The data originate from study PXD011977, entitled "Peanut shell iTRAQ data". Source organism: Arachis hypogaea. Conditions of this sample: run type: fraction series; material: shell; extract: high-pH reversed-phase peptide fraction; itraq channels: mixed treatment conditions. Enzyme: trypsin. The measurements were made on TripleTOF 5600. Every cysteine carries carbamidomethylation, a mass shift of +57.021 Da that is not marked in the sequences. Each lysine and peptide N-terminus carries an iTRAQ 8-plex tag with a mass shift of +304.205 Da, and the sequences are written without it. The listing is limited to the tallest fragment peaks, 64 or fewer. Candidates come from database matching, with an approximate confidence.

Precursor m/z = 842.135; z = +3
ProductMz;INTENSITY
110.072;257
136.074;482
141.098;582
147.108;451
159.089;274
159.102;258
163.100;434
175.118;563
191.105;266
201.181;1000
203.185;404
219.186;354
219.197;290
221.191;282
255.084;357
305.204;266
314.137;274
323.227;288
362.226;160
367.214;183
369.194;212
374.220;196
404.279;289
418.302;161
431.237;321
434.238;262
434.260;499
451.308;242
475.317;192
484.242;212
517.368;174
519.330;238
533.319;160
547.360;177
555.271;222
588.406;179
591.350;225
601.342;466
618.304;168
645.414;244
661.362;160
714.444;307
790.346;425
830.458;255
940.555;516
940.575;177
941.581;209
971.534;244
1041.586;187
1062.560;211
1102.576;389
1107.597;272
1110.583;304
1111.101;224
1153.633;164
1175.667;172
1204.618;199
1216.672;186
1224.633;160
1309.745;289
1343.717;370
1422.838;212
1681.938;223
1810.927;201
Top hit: EISKDQIMEQLGLGGAAR
Certainty: 99%
Chemical formula: C94[13C]14H186N30[15N]2O34S
Theoretical neutral mass: 2523.3940 Da
Intensity explained: 23%
Backbone bonds with an ion: 10 of 17
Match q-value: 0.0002
Interpreted peaks: y_1 = 175.118; y_3^2 = 159.102; y_4 = 374.220; y_5 = 431.237; y_7 = 601.342; y_10 = 971.534; y_11 = 1102.576; y_13 = 1343.717; b_1 = 434.260; b_5^2 = 591.350; b_6 = 1309.745; b_7 = 1422.838; b_17^2 = 1175.667